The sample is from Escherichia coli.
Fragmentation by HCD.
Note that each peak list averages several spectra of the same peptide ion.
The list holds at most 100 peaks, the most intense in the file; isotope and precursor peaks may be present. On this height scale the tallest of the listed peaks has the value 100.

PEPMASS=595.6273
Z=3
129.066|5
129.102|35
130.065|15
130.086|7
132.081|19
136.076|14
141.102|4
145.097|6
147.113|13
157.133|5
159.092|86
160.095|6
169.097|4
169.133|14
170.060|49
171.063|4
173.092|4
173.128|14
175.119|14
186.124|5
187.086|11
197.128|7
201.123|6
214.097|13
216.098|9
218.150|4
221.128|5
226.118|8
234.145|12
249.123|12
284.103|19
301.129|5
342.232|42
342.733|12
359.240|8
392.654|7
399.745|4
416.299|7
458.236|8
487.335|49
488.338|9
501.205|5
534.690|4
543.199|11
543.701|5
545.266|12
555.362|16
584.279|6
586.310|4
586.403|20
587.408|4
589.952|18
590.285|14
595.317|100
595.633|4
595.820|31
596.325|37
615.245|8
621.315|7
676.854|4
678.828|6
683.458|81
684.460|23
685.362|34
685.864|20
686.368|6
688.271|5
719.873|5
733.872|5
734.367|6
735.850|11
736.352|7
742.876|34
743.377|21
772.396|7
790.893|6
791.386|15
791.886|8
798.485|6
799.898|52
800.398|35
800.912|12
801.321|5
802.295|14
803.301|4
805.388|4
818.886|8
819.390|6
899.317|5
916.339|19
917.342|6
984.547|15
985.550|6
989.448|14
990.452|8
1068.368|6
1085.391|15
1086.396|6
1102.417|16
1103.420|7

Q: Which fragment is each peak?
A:
147.11,y1
416.30,y3
487.34,y4
586.40,y5
683.46,y6
342.23,y6²⁺
798.49,y7
399.75,y7²⁺
984.55,y9
685.36,y12²⁺
742.88,y13²⁺
799.90,y14²⁺
301.13,b2
801.32,b6
1102.42,b9
129.10,y1-H2O
130.09,y1-NH3
676.85,y12-NH3²⁺
733.87,y13-H2O²⁺
734.37,y13-NH3²⁺
790.89,y14-H2O²⁺
791.39,y14-NH3²⁺
284.10,b2-NH3
392.65,b6-NH3²⁺
1085.39,b9-NH3
543.20,b9-NH3²⁺
589.95,precursor-NH3³⁺
595.63,precursor³⁺
169.13,int(PV-CO)
197.13,int(PV)
501.21,int(N[Deamidated]NRN[Deamidated])
159.09,imm(W)
160.10,imm(W) isotope
342.73,y6²⁺ isotope
488.34,y4 isotope
543.70,b9-NH3²⁺ isotope
587.41,y5 isotope
590.29,precursor-NH3³⁺ isotope
684.46,y6 isotope
685.86,y12²⁺ isotope
686.37,y12²⁺ 2nd isotope
743.38,y13²⁺ isotope
791.89,y14-NH3²⁺ isotope
800.40,y14²⁺ isotope
800.91,y14²⁺ 2nd isotope
985.55,y9 isotope
1086.40,b9-NH3 isotope
1103.42,b9 isotope

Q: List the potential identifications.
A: WNN[Deamidated]NRN[Deamidated]GEDPVAIRK, 0.95